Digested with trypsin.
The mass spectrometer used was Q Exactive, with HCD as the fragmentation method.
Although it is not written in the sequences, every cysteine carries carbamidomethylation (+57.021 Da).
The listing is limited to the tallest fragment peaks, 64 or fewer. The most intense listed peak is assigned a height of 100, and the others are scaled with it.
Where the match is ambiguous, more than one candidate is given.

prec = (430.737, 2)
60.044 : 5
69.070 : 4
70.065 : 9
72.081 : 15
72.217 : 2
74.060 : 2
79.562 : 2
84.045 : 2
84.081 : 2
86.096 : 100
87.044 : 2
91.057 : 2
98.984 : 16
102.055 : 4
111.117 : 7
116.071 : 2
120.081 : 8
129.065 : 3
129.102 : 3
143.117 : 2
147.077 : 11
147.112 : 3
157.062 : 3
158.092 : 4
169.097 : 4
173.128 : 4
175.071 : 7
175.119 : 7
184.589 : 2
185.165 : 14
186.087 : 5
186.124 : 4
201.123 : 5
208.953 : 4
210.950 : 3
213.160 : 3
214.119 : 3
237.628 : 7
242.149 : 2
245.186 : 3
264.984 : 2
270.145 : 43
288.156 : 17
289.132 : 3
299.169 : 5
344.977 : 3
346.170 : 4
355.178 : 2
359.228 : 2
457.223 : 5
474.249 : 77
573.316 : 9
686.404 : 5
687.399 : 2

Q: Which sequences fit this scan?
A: SSLVPAMR
Estimated probability: 0.95

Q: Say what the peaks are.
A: 175.12 (y1) | 474.25 (y4) | 237.63 (y4++) | 573.32 (y5) | 686.40 (y6) | 175.07 (b2) | 288.16 (b3) | 158.09 (y1-NH3) | 289.13 (y2-NH3) | 457.22 (y4-NH3) | 157.06 (b2-H2O) | 270.15 (b3-H2O) | 60.04 (a1) | 147.08 (a2) | 169.10 (internal-PA) | 173.13 (internal-SL-CO) | 185.17 (internal-LV-CO) | 201.12 (internal-SL) | 213.16 (internal-LV) | 70.07 (imm P) | 72.08 (imm V) | 86.10 (imm L/I)

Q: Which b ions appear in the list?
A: b2 and b3.

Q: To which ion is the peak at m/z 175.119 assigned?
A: Identity of m/z 175.119: y1 - the last residue (R), charge 1+.

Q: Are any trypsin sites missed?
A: None were missed.

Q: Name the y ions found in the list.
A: y1, y4, y5 and y6.